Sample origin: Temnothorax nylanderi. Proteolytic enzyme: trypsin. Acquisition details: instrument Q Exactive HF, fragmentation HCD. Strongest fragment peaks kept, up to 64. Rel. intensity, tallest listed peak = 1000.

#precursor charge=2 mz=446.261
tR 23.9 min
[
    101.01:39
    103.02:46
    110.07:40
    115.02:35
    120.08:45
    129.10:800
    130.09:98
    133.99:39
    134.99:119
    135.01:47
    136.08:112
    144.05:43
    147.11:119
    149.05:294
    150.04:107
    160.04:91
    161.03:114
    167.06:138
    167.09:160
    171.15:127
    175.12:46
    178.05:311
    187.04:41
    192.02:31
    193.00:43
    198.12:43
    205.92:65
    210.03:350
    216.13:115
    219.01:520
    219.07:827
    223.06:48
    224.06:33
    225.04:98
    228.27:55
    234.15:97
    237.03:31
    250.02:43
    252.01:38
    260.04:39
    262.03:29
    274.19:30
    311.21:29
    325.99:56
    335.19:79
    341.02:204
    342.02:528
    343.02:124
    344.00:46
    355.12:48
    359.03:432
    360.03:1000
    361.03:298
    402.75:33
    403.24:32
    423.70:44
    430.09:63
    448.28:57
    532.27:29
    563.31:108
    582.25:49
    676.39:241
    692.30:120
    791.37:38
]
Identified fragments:
- y1, 147.11
- y2, 234.15
- y3, 335.19
- y4, 448.28
- y5, 563.31
- y6, 676.39
- y7²⁺, 402.75
- b2, 216.13
- y1-H2O, 129.10
- y1-NH3, 130.09
- b2-H2O, 198.12
- b3-H2O, 311.21
Plausible peptides:
1. SKLDITSK (strong)
Modifications: none
Elemental formula: C38H70N10O14
Calculated mass: 890.5073 Da
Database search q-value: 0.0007
Residues whose order the peaks leave open: none